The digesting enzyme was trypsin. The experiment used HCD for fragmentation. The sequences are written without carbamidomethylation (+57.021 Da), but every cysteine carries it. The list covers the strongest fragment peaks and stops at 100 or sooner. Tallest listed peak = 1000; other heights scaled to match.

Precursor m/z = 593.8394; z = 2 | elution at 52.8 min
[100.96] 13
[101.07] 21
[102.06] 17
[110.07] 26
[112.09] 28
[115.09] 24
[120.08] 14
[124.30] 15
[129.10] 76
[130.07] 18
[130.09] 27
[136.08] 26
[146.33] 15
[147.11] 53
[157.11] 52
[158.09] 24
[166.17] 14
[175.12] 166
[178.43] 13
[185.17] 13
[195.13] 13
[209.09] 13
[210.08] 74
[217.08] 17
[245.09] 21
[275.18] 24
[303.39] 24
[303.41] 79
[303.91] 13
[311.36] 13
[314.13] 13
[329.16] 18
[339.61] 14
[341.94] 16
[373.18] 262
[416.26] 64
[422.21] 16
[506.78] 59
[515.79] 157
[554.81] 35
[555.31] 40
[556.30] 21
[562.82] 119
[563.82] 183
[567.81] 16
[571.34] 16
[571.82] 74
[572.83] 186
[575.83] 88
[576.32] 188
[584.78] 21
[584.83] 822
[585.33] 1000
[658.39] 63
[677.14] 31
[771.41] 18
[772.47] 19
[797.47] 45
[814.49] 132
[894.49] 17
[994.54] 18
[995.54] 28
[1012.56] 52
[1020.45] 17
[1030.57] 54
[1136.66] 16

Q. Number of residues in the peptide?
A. Residue count: 9.

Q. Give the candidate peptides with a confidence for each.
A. RTDRLEQLR, high

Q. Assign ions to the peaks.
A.
y1+ 175.12
y3+ 416.26
y5+ 658.39
y6+ 814.49
y8+ 1030.57
y8++ 515.79
b3+ 373.18
b6+ 771.41
b8+ 1012.56
b8++ 506.78
y1-H2O+ 157.11
y1-NH3+ 158.09
y6-NH3+ 797.47
b8-NH3+ 995.54
parent-H2O++ 584.83
parent-NH3++ 585.33
TD internal 217.08
Imm-Q 101.07
Imm-E 102.06
Imm-R-NH3 112.09

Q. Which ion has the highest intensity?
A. Identity of m/z 585.33: parent-NH3++ - the whole peptide after loss of ammonia.

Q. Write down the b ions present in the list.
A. b3, b6 and b8.